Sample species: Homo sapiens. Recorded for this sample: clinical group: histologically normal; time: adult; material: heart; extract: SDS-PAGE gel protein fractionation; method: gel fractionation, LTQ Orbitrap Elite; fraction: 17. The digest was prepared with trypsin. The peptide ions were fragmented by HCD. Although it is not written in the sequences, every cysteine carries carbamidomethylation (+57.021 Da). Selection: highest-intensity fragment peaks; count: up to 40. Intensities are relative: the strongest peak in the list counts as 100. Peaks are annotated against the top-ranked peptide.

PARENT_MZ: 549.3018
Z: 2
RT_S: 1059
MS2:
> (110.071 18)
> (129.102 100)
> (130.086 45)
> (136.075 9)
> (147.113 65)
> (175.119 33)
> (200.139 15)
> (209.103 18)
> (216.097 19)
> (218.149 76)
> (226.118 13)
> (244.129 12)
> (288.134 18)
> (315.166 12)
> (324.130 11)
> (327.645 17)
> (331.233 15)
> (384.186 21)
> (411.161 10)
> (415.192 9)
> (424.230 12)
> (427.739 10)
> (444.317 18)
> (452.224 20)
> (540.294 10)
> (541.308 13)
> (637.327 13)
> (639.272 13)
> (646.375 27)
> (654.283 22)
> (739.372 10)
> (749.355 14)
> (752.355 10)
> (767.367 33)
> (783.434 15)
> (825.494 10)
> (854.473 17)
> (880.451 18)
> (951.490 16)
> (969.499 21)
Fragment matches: y1 +K = 147.113 | y2 +A = 218.149 | y3 +L = 331.233 | y4 +L = 444.317 | y6 +SN(deam) = 646.375 | y7 +H = 783.434 | y8 +A = 854.473 | y8++ = 427.739 | y9 +D = 969.499 | b2 +KD = 244.129 | b3 +A = 315.166 | b4 +H = 452.224 | b6 +SN(deam) = 654.283 | b6++ = 327.645 | b7 +L = 767.367 | b7++ = 384.186 | b8 +L = 880.451 | b9 +A = 951.490 | y1-H2O = 129.102 | y1-NH3 = 130.086 | y2-H2O = 200.139 | b2-H2O = 226.118 | b7-H2O = 749.355 | a4 = 424.230 | a7 = 739.372 | p-H2O++ = 540.294 | int. AH = 209.103 | int. DAH = 324.130 | int. DAHS = 411.161 | imm(H) = 110.071
Best candidate: KDAHSN(deam)LLAK, probability 0.99
Elemental formula: C47H80N14O16; Calculated monoisotopic mass: 1096.5877 Da; Precursor mass error: +1.3 ppm; Protein's organism: Homo sapiens; Neutral mass: 1096.589 Da; Stretches of unproven order: S5-N6